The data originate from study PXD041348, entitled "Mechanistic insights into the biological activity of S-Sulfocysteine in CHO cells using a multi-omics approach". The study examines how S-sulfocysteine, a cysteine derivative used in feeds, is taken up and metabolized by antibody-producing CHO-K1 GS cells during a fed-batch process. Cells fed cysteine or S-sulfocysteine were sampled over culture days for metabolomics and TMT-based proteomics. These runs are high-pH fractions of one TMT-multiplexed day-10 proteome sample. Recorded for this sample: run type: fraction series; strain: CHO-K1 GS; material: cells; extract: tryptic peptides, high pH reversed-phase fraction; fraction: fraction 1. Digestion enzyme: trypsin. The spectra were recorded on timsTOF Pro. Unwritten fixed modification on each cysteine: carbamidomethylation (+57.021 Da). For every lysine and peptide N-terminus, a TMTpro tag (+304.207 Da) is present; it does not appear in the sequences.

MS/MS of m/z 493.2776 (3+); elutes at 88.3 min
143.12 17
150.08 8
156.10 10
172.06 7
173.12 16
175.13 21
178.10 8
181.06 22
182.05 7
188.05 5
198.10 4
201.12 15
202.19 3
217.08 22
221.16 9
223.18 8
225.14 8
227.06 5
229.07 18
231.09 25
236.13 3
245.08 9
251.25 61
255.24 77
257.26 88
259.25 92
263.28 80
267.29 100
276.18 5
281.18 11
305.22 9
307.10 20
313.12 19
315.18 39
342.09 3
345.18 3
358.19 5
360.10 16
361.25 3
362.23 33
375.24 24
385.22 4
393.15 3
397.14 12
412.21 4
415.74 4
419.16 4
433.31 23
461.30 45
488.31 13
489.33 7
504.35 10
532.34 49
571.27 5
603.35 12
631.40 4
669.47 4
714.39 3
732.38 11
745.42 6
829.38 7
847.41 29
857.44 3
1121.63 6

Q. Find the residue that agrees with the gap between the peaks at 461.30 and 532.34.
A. gap=71.04; residue=alanine (A); residue mass=71.04

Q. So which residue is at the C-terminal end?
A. Arginine [R].

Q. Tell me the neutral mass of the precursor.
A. Mass (neutral) 1476.811 Da, computed as (m/z − 1.00728) × 3.

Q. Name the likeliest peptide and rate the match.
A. GVAVDEDIVTR - 99%

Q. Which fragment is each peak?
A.
375.24 → y3
488.31 → y4
603.35 → y5
732.38 → y6
847.41 → y7
362.23 → b1
461.30 → b2
532.34 → b3
631.40 → b4
714.39 → y6-H2O
358.19 → y6-NH3++
433.31 → a2
504.35 → a3
342.09 → internal DED-H2O
360.10 → internal DED